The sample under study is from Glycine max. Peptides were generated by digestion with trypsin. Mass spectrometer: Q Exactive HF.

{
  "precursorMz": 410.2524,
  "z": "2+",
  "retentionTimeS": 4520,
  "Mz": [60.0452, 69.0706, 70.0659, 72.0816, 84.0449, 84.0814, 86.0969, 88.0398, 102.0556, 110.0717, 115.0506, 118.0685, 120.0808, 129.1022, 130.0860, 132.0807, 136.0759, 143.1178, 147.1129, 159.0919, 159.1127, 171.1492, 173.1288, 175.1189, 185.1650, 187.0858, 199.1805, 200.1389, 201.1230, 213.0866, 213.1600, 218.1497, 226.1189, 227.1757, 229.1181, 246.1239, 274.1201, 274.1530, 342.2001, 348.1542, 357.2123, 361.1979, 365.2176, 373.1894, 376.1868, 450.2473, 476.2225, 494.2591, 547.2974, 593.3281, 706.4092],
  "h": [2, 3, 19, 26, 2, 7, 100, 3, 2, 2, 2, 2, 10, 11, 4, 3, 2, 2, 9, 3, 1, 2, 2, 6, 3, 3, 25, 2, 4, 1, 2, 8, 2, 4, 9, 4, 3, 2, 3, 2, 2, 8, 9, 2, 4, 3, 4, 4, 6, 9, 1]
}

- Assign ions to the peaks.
  147.1129 (y1); 218.1497 (y2); 365.2176 (y3); 494.2591 (y4); 593.3281 (y5); 706.4092 (y6); 227.1757 (b2); 129.1022 (y1-H2O); 130.0860 (y1-NH3); 200.1389 (y2-H2O); 201.1230 (y2-NH3); 199.1805 (a2); 185.1650 (internal-IV-CO); 213.1600 (internal-IV); 229.1181 (internal-VE); 342.2001 (internal-IVE); 348.1542 (internal-EFA); 376.1868 (internal-VEF); 72.0816 (imm(V)); 84.0449 (imm(E-H2O)); 84.0814 (imm(K-NH3)); 86.0969 (imm(L/I)); 102.0556 (imm(E)); 120.0808 (imm(F))

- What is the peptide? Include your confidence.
  IIVEFAK
Conf.: 99%

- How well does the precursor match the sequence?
  The theoretical m/z is 410.2524, which gives an error of +0.1 ppm.

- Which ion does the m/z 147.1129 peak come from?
  The identity of the m/z 147.1129 peak is y1: the last residue (K), charge 1+.

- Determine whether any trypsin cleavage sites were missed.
  None present.

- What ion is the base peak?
  m/z 86.0969 is labelled imm(L/I), which refers to the immonium ion of leucine or isoleucine.